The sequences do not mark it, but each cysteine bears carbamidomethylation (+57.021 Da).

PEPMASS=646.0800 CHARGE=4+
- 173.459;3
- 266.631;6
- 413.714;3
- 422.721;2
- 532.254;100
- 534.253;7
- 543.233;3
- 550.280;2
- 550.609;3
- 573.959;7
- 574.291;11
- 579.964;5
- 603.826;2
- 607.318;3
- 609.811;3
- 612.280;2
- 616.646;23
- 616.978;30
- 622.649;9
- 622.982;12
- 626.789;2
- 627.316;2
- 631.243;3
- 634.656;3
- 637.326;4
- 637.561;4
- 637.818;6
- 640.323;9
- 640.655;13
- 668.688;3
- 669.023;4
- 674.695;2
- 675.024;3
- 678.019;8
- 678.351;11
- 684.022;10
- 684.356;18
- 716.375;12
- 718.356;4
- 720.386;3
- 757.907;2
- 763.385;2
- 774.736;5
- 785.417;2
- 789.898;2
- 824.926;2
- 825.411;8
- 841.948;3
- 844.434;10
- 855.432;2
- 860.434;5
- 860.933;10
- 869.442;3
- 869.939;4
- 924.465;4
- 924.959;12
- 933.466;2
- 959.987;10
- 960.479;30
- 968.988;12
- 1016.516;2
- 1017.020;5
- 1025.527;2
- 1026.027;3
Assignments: 532.254 is y4; 266.631 is y4++; 716.375 is y6 +AI; 844.434 is y7 +Q; 422.721 is y7++; 785.417 is y14++; 841.948 is y15++ +I; 607.318 is y16+++ +H; 720.386 is y19+++ +PEL; 774.736 is y20+++ +Y; 869.442 is b15++; 579.964 is b15+++; 933.466 is b16++ +Q; 622.649 is b16+++; 968.988 is b17++ +A; 1025.527 is b18++ +I; 684.022 is b18+++; 413.714 is y7-H2O++; 631.243 is b5-H2O; 789.898 is b13-NH3++; 824.926 is b14-H2O++; 825.411 is b14-NH3++; 860.434 is b15-H2O++; 860.933 is b15-NH3++; 924.465 is b16-H2O++; 924.959 is b16-NH3++; 959.987 is b17-H2O++; 960.479 is b17-NH3++; 1016.516 is b18-H2O++; 1017.020 is b18-NH3++; 622.982 is b16+++ isotope; 684.356 is b18+++ isotope; 869.939 is b15++ isotope; 1026.027 is b18++ isotope
Best match: QMYPELHIARVEQAAQAIPMER
How sure: fairly high, 90%
Modified residues: none
Molecular formula: C112H181N33O33S2
Matched intensity: 64%
Bond coverage: 9 of 21
Protein's organism: Mus musculus
Measured neutral mass: 2580.291 Da
Order not fixed by the main ion series: Q1-M2, P4-L6, A9-A15, P19-R22

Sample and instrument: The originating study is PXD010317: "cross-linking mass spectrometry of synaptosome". In terms of species, the sample is from Mus musculus. Cross-linking mass spectrometry with the MS-cleavable cross-linker DSSO was used to map protein-protein interactions and complex architecture in synaptosome and microsome fractions from mouse hippocampus and cerebellum. Each preparation was fractionated by strong cation exchange and the later, higher-charged fractions were analysed by LC-MS. Conditions of this sample: run type: fraction series; strain: C57BL/6; material: hippocampus; extract: synaptosome fraction; treatment: DSSO cross-linking; fraction: SCX fraction 18. Peptides were generated by digestion with trypsin. Fragmentation by CID; spectra measured on LTQ Orbitrap Elite.